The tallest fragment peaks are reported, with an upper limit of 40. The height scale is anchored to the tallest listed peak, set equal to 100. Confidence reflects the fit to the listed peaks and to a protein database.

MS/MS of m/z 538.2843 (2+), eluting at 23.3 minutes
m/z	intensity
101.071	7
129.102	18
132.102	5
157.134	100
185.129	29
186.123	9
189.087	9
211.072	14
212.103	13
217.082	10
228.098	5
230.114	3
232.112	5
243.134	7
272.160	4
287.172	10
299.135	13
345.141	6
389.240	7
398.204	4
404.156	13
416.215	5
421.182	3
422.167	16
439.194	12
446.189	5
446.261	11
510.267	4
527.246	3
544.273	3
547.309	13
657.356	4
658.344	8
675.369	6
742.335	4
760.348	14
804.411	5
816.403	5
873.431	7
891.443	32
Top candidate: AISEQTGKEL, probability 0.99
Molecular formula: C45H78N12O18
Calculated mass: 1074.5557 Da
Precursor error: -1.5 ppm
Intensity explained: 70%
Cleavages seen: 7 of 9
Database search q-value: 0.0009
Measured neutral mass: 1074.554 Da
Peptide ends: one end was not made by the enzyme
Order taken from the database: A1-I2, K8-E9
Ions assigned: {"132.10": "y1", "389.24": "y3", "446.26": "y4", "547.31": "y5", "675.37": "y6", "804.41": "y7", "891.44": "y8", "185.13": "b2", "272.16": "b3", "243.13": "y2-H2O", "657.36": "y6-H2O", "658.34": "y6-NH3", "873.43": "y8-H2O", "157.13": "a2", "186.12": "int GK", "189.09": "int SE-CO", "212.10": "int QT-H2O", "217.08": "int SE", "230.11": "int QT", "287.17": "int TGK", "345.14": "int SEQ", "416.22": "int TGKE", "446.19": "int SEQT", "101.07": "immonium Q"}

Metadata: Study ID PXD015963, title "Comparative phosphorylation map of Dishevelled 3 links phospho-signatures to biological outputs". Biological source: Homo sapiens. Experimental condition: strain: HEK293T; material: cells, anti-FLAG immunoprecipitate (DVL3 gel band); genotype: FLAG-DVL3 overexpression; treatment: Aurora A co-expression; extract: unenriched digest. Protease for the digest: trypsin. Instrument = LTQ Orbitrap Elite; fragmentation = HCD.